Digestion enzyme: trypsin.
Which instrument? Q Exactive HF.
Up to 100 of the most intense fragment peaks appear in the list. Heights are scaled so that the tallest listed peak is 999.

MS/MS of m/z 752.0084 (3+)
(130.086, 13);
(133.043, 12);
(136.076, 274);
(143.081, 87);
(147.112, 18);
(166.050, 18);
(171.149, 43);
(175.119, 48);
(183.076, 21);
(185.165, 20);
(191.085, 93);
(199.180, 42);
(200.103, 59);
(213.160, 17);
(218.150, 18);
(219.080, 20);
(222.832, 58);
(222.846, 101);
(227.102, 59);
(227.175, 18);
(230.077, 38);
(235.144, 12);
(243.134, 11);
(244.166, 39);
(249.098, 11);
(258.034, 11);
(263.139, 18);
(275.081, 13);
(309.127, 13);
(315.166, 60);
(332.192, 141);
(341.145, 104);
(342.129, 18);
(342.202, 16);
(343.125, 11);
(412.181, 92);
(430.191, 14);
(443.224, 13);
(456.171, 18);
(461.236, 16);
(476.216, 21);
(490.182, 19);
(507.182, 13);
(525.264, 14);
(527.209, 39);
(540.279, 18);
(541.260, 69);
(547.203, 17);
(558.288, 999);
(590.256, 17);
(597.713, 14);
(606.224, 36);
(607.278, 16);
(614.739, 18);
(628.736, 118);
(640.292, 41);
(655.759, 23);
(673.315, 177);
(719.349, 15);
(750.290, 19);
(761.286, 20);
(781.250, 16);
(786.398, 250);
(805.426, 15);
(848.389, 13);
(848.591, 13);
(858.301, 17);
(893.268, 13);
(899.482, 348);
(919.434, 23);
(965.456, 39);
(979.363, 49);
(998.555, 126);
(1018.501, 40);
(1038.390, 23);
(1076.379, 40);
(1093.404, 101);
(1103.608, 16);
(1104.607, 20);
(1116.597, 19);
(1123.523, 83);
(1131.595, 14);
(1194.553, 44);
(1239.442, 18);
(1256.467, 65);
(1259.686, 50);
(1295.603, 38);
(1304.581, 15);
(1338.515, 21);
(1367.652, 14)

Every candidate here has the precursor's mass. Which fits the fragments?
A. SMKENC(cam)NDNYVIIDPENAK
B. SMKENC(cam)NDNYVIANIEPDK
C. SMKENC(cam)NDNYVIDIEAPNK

The answer is A.

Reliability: high, 99%
Peaks accounted for:
147.112 → y1
218.150 → y2
332.192 → y3
461.236 → y4
558.288 → y5
673.315 → y6
786.398 → y7
899.482 → y8
998.555 → y9
219.080 → b2
476.216 → b4
590.256 → b5
750.290 → b6
979.363 → b8
490.182 → b8++
1093.404 → b9
547.203 → b9++
1256.467 → b10
628.736 → b10++
130.086 → y1-NH3
315.166 → y3-NH3
443.224 → y4-H2O
540.279 → y5-H2O
541.260 → y5-NH3
1076.379 → b9-NH3
1239.442 → b10-NH3
1338.515 → b11-NH3
191.085 → a2
185.165 → int(VI-CO)
199.180 → int(II-CO)
213.160 → int(VI)
227.102 → int(PE)
227.175 → int(II)
230.077 → int(ND)
235.144 → int(YV-CO)
263.139 → int(YV)
275.081 → int(NC(cam))
341.145 → int(PEN)
342.129 → int(DPE)
342.202 → int(IID)
412.181 → int(PENA)
456.171 → int(DPEN)
507.182 → int(NDNY)
133.043 → immonium C(cam)
136.076 → immonium Y